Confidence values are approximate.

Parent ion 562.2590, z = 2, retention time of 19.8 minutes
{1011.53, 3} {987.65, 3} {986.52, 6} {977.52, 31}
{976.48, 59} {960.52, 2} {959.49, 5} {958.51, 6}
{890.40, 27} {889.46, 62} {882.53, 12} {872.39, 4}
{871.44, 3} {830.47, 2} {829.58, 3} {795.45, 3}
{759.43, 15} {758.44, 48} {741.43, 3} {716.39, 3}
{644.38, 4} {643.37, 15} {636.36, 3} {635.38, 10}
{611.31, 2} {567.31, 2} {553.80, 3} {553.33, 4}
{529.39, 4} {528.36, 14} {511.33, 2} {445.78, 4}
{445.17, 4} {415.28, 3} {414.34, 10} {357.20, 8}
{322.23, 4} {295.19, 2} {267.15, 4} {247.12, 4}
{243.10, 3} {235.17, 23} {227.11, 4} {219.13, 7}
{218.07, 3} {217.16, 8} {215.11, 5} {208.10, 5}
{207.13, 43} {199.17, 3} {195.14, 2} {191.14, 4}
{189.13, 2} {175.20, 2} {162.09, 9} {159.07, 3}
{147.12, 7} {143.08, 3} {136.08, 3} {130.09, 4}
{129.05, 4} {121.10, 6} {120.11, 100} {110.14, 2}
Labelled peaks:
  147.12 y1
  357.20 y3
  414.34 y4
  528.36 y5
  643.37 y6
  322.23 y6^2
  758.44 y7
  889.46 y8
  976.48 y9
  235.17 b2
  511.33 y5-NH3
  741.43 y7-NH3
  871.44 y8-H2O
  872.39 y8-NH3
  958.51 y9-H2O
  217.16 b2-H2O
  207.13 a2
  553.33 p-H2O^2
  415.28 y4 iso1
  529.39 y5 iso1
  644.38 y6 iso1
  759.43 y7 iso1
  890.40 y8 iso1
Sequence: FSMDDNGPLK, probability 0.99
Molecular formula: C48H74N12O17S
Intensity explained: 57%
Backbone bonds with an ion: 8 of 9
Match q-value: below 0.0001
Source protein: dolichyl-phosphooligosaccharide-protein glycotransferase (Nmar_0075, A9A114)
Taxon: Nitrosopumilus maritimus
Order not shown by the fragments: P8-L9

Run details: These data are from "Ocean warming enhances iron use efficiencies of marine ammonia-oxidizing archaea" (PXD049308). The sample was obtained from Nitrosopumilus maritimus SCM1. Sample conditions: strain: SCM1; material: whole cells; medium: trace metal clean medium with 1 mM ammonia. Digest: trypsin. Spectra from Orbitrap Fusion. MS2 resolution: low (0.5 m/z tolerance).